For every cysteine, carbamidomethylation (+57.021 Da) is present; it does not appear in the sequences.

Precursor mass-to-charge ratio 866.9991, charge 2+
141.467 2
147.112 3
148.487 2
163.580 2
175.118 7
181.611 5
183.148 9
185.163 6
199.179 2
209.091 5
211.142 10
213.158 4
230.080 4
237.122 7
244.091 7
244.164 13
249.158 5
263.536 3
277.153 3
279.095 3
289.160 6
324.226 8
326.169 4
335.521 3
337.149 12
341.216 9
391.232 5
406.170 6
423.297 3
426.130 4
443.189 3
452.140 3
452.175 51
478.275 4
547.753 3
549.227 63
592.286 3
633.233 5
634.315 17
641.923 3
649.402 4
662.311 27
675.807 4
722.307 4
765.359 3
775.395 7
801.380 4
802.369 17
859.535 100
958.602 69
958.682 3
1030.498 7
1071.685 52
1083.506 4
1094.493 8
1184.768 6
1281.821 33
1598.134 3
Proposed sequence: (pyro)-QPQDPLLVPLFTLIR
Confidence in the match: very high, 99%
Modifications: cyclisation to pyroglutamate on the N-terminus; Formula: C83H133N19O21; Calculated mass: 1731.9923 Da; Bonds covered: 9 of 14; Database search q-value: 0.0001; Neutral mass: 1731.984 Da; Residues whose order the peaks leave open: Q1-P2, P9-L10, F11-I14
What each peak is:
y1 175.118
internal PL-CO 183.148
internal LV-CO 185.163
b2 209.091
internal PL 211.142
internal LV 213.158
internal QD 244.091
internal PLL 324.226
internal DPL 326.169
b3 337.149
internal PLLV 423.297
b4 452.175
b5 549.227
a6 634.315
y5 649.402
b6 662.311
b7 775.395
y7 859.535
y8 958.602
y9 1071.685
y10 1184.768
y11 1281.821

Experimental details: Digestion of the proteins employed trypsin. Recorded with HCD fragmentation (instrument: Orbitrap Fusion Lumos).